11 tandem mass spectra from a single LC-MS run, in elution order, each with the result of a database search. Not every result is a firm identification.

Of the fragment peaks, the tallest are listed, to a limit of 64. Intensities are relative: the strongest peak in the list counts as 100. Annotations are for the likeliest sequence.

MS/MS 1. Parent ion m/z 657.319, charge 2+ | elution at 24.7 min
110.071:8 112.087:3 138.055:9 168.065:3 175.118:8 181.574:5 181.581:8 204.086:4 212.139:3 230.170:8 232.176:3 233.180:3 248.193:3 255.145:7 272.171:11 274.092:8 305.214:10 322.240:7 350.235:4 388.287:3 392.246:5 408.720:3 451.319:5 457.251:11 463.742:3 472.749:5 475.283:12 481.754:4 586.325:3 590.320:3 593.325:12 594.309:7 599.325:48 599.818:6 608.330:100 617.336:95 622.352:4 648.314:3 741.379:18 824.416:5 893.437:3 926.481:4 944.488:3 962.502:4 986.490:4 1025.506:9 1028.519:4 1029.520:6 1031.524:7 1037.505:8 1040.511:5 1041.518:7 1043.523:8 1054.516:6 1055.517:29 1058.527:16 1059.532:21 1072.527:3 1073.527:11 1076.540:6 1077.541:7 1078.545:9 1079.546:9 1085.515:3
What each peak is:
mz,ion
110.071,imm. H
112.087,imm. R-NH3
175.118,y1
255.145,y2-NH3
272.171,y2
305.214,intact tag
392.246,b1
408.720,b5-H3PO4^2
457.251,y4
472.749,b6-H3PO4^2
475.283,b2-H3PO4
594.309,y5
608.330,parent-H3PO4^2
622.352,b3-H3PO4
648.314,parent-H2O^2
741.379,y6
824.416,y7-H3PO4
944.488,b6-H3PO4
Plausible peptides:
1) (+304.21)-ST(+79.97)FHGQPR (98%)
Mods: a TMTpro tag on the N-terminus and phosphorylation on T2 | From protein: MAP/microtubule affinity-regulating kinase 3 (Mark3, Q03141) | Position in protein: 563-570

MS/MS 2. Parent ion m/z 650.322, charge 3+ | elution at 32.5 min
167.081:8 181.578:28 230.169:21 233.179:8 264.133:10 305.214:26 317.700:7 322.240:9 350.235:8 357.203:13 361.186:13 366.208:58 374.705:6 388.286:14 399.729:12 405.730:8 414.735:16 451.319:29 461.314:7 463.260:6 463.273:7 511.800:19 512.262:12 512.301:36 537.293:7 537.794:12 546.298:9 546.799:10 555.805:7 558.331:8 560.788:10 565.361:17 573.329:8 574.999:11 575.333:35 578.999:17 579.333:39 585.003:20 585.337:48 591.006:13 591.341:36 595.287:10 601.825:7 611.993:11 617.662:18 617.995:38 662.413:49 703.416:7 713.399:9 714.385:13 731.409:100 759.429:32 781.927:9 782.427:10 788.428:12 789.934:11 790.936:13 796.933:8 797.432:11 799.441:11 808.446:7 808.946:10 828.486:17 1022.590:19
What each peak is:
mz,ion
305.214,intact tag
366.208,b4-H3PO4^2
414.735,b5-H3PO4^2
451.319,y1
461.314,b1
463.260,b6-H3PO4^2
463.273,y6-H3PO4^2
511.800,y7-H3PO4^2
512.262,y6^2
558.331,b2-NH3
565.361,y2
595.287,b8-H3PO4^2
617.662,parent-H3PO4^3
617.995,parent-H3PO4^3 isotope
662.413,y3
731.409,b4-H3PO4
828.486,y5-H3PO4
Plausible peptides:
1) (+304.21)-RNSS(+79.97)PPPS(+79.97)PNK(+304.21) (95%)
Mods: a TMTpro tag on the N-terminus, phosphorylation on S4, phosphorylation on S8 and a TMTpro tag on K11 | From protein: Plasma membrane calcium-transporting ATPase 1 (Atp2b1, G5E829) | Position in protein: 1175-1185

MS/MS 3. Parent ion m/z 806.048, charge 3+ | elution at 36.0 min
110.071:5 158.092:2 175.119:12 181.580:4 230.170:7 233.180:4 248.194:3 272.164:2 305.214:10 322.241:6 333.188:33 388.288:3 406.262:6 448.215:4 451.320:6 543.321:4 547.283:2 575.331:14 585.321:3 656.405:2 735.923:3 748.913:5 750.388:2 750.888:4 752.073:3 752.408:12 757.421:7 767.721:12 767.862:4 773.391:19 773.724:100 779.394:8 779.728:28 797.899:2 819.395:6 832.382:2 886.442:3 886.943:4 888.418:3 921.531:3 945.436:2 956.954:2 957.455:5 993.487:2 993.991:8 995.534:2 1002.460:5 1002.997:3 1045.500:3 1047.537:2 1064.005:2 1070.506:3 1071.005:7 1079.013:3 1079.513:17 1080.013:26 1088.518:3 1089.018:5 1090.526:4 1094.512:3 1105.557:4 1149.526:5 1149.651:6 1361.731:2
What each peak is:
mz,ion
110.071,imm. H
158.092,y1-NH3
175.119,y1
272.164,b2^2
305.214,intact tag
333.188,y3
406.262,b1
448.215,y4
543.321,b2
547.283,y5
585.321,b7^2
656.405,b3
750.388,b11-H3PO4^2
750.888,b11-H3PO4^2 isotope
773.391,parent-H3PO4^3
819.395,y8
886.442,b14-H3PO4^2
886.943,b14-H3PO4^2 isotope
888.418,y9-H3PO4
945.436,y10-H3PO4
956.954,y18-H3PO4^2
957.455,y18-H3PO4^2 isotope
993.487,b16-H3PO4^2
1002.460,y11-H3PO4
1149.526,y12-H3PO4
Plausible peptides:
1) (+304.21)-THLENNRFGGS(+79.97)GSQVDSAR (99%)
Mods: a TMTpro tag on the N-terminus and phosphorylation on S11 | From protein: 26S proteasome non-ATPase regulatory subunit 2 (Psmd2, Q8VDM4) | Position in protein: 351-369

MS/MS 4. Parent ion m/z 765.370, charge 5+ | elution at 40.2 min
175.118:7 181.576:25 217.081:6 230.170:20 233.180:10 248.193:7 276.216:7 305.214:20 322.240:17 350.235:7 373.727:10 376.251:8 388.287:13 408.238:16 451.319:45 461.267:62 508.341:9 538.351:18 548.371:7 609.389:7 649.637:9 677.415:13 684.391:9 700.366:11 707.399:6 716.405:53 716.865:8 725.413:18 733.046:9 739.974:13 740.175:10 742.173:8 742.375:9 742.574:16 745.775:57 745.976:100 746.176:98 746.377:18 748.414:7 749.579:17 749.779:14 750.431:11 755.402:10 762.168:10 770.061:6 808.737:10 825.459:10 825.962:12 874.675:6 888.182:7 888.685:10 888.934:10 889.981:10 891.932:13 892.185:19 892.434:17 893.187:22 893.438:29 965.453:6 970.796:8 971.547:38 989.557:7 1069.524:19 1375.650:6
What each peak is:
mz,ion
305.214,intact tag
373.727,b4^2
408.238,b5-H3PO4^2
451.319,y1
538.351,y2
609.389,y3
745.775,parent-H3PO4^5
745.976,parent-H3PO4^5 isotope
746.176,parent-H3PO4^5 2nd isotope
746.377,parent-H3PO4^5 3rd isotope
770.061,y18^3
825.459,y13^2
825.962,y13^2 isotope
889.981,y14^2
970.796,y24^3
Plausible peptides:
1) (+304.21)-GLRDS(+79.97)PSSSEDREEDEPSSRPVTSQTASK(+304.21) (85%)
2) anything else (15%)
Mods: a TMTpro tag on the N-terminus, phosphorylation on S5 and a TMTpro tag on K29 | From protein: Torsin-1A-interacting protein 1 (Tor1aip1, Q921T2) | Position in protein: 147-175

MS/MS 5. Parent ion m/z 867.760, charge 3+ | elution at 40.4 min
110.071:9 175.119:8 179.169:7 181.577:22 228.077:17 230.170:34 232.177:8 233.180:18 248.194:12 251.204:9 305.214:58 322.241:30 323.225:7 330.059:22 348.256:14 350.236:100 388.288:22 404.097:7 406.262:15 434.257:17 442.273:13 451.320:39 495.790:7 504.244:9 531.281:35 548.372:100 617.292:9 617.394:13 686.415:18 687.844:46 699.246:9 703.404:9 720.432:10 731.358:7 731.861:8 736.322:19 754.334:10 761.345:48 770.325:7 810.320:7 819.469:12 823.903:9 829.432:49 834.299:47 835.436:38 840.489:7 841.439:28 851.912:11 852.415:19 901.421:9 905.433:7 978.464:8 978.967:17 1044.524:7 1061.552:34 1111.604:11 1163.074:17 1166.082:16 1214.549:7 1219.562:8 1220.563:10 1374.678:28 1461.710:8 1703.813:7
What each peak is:
mz,ion
305.214,intact tag
406.262,b1
451.320,y1
531.281,b7^2
548.372,y2
617.394,y3-H3PO4
687.844,b10^2
703.404,b4-NH3
720.432,b4
731.358,b11^2
731.861,b11^2 isotope
851.912,b14^2
852.415,b14^2 isotope
978.464,b17-H3PO4^2
978.967,b17-H3PO4^2 isotope
1044.524,b7-NH3
1061.552,b7
1374.678,b10
1461.710,b11
Plausible peptides:
1) (+304.21)-TASRPEDTPDSPSGPSS(+79.97)PK(+304.21) (95%)
Mods: a TMTpro tag on the N-terminus, phosphorylation on S17 and a TMTpro tag on K19 | From protein: F-actin-uncapping protein LRRC16A (Carmil1, Q6EDY6) | Position in protein: 1279-1297

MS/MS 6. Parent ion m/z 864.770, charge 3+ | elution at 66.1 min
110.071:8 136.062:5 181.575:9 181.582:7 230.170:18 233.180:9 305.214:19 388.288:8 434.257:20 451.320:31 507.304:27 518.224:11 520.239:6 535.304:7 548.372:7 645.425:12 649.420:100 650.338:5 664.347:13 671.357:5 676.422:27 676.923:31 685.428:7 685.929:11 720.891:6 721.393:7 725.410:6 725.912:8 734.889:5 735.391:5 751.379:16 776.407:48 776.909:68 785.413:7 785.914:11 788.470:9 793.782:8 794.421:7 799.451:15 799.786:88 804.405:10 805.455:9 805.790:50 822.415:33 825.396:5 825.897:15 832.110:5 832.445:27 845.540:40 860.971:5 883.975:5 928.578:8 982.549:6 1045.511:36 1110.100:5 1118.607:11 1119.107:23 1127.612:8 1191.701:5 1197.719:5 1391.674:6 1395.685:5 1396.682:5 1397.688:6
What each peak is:
mz,ion
305.214,intact tag
434.257,b1
451.320,y1
535.304,b2
649.420,y3
664.347,b3
676.422,y10-H3PO4^2
676.923,y10-H3PO4^2 isotope
725.410,y10^2
725.912,y10^2 isotope
734.889,b12-H3PO4^2
735.391,b12-H3PO4^2 isotope
751.379,b4
794.421,a5
804.405,b5-H2O
822.415,b5
825.396,b13-H3PO4^2
832.110,parent-H3PO4^3
845.540,y5
928.578,y6-H3PO4
1045.511,b8-H3PO4
Plausible peptides:
1) (+304.21)-ETESAPGS(+79.97)PRAVT(+79.97)PVPTK(+304.21) (99%)
Mods: a TMTpro tag on the N-terminus, phosphorylation on S8, phosphorylation on T13 and a TMTpro tag on K18 | From protein: La-related protein 1 (Larp1, Q6ZQ58) | Position in protein: 491-508

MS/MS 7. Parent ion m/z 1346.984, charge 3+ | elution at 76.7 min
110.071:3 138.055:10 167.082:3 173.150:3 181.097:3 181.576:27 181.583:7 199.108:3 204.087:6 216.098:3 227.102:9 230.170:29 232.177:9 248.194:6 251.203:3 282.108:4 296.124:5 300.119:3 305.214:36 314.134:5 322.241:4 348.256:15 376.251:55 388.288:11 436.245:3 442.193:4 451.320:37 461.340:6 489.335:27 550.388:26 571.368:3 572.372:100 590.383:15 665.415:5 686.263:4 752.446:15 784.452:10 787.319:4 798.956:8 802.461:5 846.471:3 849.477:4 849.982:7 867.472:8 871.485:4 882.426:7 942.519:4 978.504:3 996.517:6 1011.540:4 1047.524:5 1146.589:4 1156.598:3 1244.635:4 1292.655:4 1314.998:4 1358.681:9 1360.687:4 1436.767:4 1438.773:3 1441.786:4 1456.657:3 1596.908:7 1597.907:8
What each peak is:
mz,ion
181.097,int TP-H2O
199.108,int TP
216.098,int SQ
227.102,int PE
296.124,int TPD-H2O
305.214,intact tag
314.134,int TPD
348.256,a1
376.251,b1
442.193,int PESQ
451.320,y1
461.340,a2
489.335,b2
550.388,y2
572.372,b3-H2O
590.383,b3
665.415,y3
686.263,int PESQED
752.446,y4
784.452,b5-H2O
798.956,y9^2
802.461,b5
849.477,y10^2
849.982,y10^2 isotope
867.472,y5
871.485,b6-H3PO4
942.519,b7-H3PO4
978.504,y6-H2O
996.517,y6
1244.635,b11-H3PO4
1358.681,b12-H3PO4
1456.657,b12
1596.908,y9
1597.907,y9 isotope
Plausible peptides:
1) (+304.21)-ALTPDS(+79.97)ASSGANPESQEDAETPAK(+304.21)EDSDVK(+304.21) (70%)
2) (+304.21)-ALT(+79.97)PDSASSGANPESQEDAETPAK(+304.21)EDSDVK(+304.21) (15%)
3) (+304.21)-ALTPDSAS(+79.97)SGANPESQEDAETPAK(+304.21)EDSDVK(+304.21) (5%)
Same sequence; the site is what is uncertain.
From protein: Pleckstrin homology domain-containing family O member 2 (Plekho2, Q8K124) | Position in protein: 231-260

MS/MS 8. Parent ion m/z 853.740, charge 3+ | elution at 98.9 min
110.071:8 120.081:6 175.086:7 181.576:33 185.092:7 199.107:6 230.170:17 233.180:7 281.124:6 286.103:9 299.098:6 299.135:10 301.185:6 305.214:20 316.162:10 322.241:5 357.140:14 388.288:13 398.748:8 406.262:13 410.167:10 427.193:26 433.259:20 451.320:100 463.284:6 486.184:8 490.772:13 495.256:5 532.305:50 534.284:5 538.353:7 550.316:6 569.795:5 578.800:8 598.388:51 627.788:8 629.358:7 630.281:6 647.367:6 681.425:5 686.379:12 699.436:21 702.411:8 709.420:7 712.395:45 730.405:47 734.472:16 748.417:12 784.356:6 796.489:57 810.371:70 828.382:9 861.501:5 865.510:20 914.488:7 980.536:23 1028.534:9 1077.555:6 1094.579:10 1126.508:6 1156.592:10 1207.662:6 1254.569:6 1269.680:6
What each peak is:
mz,ion
120.081,imm. F
185.092,int PS
199.107,int PT
281.124,int PSN-H2O
299.135,int PSN
305.214,intact tag
398.748,y4^2
406.262,b1
427.193,int PSNQ
433.259,y5-H3PO4^2
451.320,y1
463.284,b2
490.772,y6-H3PO4^2
532.305,b3-H3PO4
598.388,y2
629.358,b4-H3PO4
630.281,b3
681.425,y3-H2O
699.436,y3
730.405,b5-H3PO4
796.489,y4
810.371,b5-H2O
828.382,b5
865.510,y5-H3PO4
914.488,b7-H3PO4
980.536,y6-H3PO4
1028.534,b8-H3PO4
1094.579,y7-H3PO4
1126.508,b8
1156.592,b9-H3PO4
1207.662,y8-H3PO4
1254.569,b9
1269.680,b10-H3PO4
Plausible peptides:
1) (+304.21)-TGS(+79.97)PTPSNQLNDS(+79.97)PTFK(+304.21) (80%)
2) (+304.21)-TGSPT(+79.97)PSNQLNDS(+79.97)PTFK(+304.21) (10%)
3) (+304.21)-TGSPTPS(+79.97)NQLNDS(+79.97)PTFK(+304.21) (5%)
Same sequence; the site is what is uncertain.
From protein: Histone-lysine N-methyltransferase SETD2 (Setd2, E9Q5F9) | Position in protein: 612-628

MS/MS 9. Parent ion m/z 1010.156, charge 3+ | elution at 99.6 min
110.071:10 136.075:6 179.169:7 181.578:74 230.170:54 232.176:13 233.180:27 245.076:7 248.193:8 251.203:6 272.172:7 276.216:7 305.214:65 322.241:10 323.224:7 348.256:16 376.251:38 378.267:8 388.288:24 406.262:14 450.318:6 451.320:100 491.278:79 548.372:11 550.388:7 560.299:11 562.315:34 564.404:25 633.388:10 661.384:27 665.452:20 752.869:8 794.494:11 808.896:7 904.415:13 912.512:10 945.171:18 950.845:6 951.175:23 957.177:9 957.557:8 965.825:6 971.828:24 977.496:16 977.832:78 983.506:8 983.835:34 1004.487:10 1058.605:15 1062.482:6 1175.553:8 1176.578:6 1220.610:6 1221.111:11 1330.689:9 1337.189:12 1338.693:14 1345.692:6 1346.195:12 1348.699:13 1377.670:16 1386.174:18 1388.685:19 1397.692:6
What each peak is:
mz,ion
136.075,imm. Y
305.214,intact tag
348.256,a1
376.251,b1
451.320,y1
491.278,b2
562.315,b3
564.404,y2
633.388,a4
661.384,b4
665.452,y3
794.494,y4
904.415,b5
957.557,y5
977.496,parent-H3PO4^3
1004.487,parent-NH3^3
1058.605,y6
1062.482,b7
1220.610,y18-H3PO4^2
1221.111,y18-H3PO4^2 isotope
Plausible peptides:
1) (+304.21)-ADAVY(+79.97)TGLNTRS(+79.97)QETYETLK(+304.21) (65%)
2) (+304.21)-ADAVY(+79.97)TGLNT(+79.97)RSQETYETLK(+304.21) (30%)
Same sequence; the site is what is uncertain.
From protein: High affinity immunoglobulin epsilon receptor subunit gamma (Fcer1g, P20491) | Position in protein: 61-80

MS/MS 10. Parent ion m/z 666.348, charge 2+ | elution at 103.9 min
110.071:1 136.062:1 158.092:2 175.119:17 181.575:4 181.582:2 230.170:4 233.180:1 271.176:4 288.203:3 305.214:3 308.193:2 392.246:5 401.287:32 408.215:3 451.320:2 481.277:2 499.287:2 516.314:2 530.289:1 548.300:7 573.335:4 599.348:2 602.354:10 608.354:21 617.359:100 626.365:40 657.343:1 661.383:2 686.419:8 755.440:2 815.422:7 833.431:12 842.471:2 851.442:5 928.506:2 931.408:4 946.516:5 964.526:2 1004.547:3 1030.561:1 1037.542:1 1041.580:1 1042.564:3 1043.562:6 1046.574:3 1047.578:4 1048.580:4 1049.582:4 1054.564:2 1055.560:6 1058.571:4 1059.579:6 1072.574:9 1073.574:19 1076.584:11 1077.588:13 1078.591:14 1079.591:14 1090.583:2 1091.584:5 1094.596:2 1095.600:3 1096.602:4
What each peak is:
mz,ion
158.092,y1-NH3
175.119,y1
271.176,y2-NH3
288.203,y2
305.214,intact tag
392.246,b1
401.287,y3
499.287,y4-NH3
516.314,y4
548.300,b3-H3PO4
573.335,y5
617.359,parent-H3PO4^2
657.343,parent-H2O^2
661.383,b4-H3PO4
686.419,y6
755.440,y7-H3PO4
833.431,b6-H3PO4
842.471,y8-H3PO4
931.408,b6
946.516,b7-H3PO4
Plausible peptides:
1) (+304.21)-SSS(+79.97)LGDLLR (80%)
2) (+304.21)-SS(+79.97)SLGDLLR (20%)
Same sequence; the site is what is uncertain.
From protein: Pleckstrin homology domain-containing family O member 2 (Plekho2, Q8K124) | Position in protein: 393-401

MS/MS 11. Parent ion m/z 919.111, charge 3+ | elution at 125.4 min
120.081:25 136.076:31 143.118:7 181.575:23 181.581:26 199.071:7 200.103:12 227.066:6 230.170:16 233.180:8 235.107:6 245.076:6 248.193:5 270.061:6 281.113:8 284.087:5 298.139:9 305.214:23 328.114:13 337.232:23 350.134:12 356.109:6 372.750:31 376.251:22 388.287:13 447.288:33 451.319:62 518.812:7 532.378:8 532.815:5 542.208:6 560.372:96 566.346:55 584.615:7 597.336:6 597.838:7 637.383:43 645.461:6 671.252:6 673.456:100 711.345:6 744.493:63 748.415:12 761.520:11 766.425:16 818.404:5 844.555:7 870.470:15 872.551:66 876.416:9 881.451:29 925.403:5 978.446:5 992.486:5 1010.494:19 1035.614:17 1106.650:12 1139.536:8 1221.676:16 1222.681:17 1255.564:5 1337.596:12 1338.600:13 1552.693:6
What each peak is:
mz,ion
136.076,imm. Y
200.103,int AQ
227.066,int DE-H2O
235.107,int YA
245.076,int DE
305.214,intact tag
350.134,int YAD
376.251,b1
447.288,b2
451.319,y1
532.378,a3
560.372,b3
566.346,y2
637.383,y3
645.461,a4
673.456,b4
744.493,b5
748.415,y4-H2O
766.425,y4
844.555,a6
872.551,b6
881.451,y5
992.486,y6-H2O
1010.494,y6
1035.614,b7
1106.650,b8
1139.536,y7
1221.676,b9
1222.681,b9 isotope
1337.596,y9-H3PO4
1338.600,y9-H3PO4 isotope
Plausible peptides:
1) (+304.21)-AALLAQYADVT(+79.97)DEEDEADK(+304.21) (99%)
Mods: a TMTpro tag on the N-terminus, phosphorylation on T11 and a TMTpro tag on K19 | From protein: Coiled-coil domain-containing protein 43 (Ccdc43, Q9CR29) | Position in protein: 127-145

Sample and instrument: The biological material was derived from Mus musculus. Conditions of this sample: material: bone marrow-derived macrophages. Proteins were digested with trypsin. Instrument = Orbitrap Eclipse; fragmentation = HCD.